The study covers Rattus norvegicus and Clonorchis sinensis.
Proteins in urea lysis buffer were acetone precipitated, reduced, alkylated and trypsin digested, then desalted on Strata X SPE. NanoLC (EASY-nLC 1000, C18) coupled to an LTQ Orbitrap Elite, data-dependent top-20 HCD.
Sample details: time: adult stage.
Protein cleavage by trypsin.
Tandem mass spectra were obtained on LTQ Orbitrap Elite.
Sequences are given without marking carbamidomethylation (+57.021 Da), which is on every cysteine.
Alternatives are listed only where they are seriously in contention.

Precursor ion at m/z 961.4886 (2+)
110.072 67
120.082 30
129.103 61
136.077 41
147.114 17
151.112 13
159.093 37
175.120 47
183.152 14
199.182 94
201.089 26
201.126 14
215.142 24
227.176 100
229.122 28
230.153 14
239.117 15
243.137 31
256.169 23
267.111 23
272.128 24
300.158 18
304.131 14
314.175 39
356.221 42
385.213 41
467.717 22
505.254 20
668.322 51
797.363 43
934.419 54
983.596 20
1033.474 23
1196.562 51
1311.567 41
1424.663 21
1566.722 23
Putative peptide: ILEAALDYVHEYGWSR 99%
Monoisotopic mass: 1920.9370 Da; Explained intensity: 80%; Bond coverage: 11 of 15; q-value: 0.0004; Neutral mass: 1920.963 Da
Ion assignments: [(175.120, "y1"), (505.254, "y4"), (668.322, "y5"), (797.363, "y6"), (934.419, "y7"), (1033.474, "y8"), (1196.562, "y9"), (1311.567, "y10"), (1424.663, "y11"), (1566.722, "y13"), (227.176, "b2"), (356.221, "b3"), (199.182, "a2"), (201.089, "internal EA"), (215.142, "internal LE-CO"), (239.117, "internal HE-CO"), (243.137, "internal LE"), (256.169, "internal AAL"), (267.111, "internal HE"), (272.128, "internal EAA"), (300.158, "internal ALD"), (314.175, "internal LEA"), (385.213, "internal LEAA"), (110.072, "imm(H)"), (136.077, "imm(Y)"), (159.093, "imm(W)")]